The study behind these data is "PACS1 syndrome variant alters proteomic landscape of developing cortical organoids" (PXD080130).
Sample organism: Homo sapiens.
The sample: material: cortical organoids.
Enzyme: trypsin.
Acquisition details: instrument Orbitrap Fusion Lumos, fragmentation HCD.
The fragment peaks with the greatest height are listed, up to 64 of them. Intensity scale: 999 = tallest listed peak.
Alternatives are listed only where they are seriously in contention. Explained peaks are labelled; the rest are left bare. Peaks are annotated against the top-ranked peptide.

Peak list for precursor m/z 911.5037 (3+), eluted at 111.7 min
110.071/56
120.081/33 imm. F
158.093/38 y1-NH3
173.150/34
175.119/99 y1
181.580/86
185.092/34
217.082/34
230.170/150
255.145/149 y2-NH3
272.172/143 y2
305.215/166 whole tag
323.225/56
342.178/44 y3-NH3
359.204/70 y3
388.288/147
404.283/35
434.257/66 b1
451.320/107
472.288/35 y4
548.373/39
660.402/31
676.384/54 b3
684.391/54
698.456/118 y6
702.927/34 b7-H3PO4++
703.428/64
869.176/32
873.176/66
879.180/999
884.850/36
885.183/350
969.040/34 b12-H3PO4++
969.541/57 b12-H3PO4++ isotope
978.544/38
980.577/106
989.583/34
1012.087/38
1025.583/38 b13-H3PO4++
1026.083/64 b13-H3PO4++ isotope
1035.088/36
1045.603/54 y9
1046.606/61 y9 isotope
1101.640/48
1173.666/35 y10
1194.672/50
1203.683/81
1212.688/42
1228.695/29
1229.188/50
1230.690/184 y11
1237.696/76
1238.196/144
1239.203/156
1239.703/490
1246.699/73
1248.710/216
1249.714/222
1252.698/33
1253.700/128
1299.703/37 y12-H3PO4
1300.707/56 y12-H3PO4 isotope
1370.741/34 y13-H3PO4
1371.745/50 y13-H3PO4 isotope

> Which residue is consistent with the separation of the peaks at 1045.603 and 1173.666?
The spacing of 128.063 matches glutamine (Q), whose residue mass is 128.059.

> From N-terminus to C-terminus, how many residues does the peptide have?
Number of residues: 18.

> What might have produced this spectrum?
  [+304.2071]-ELEK[+304.2071]RAS[+79.9663]GQAFELILSPR (near certain)

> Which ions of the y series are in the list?
y1, y2, y3, y4, y6, y9, y10 and y11.

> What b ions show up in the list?
b1 and b3.

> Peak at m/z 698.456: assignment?
Peak m/z 698.456 -> y6: the last 6 residues (LILSPR), charge 1+.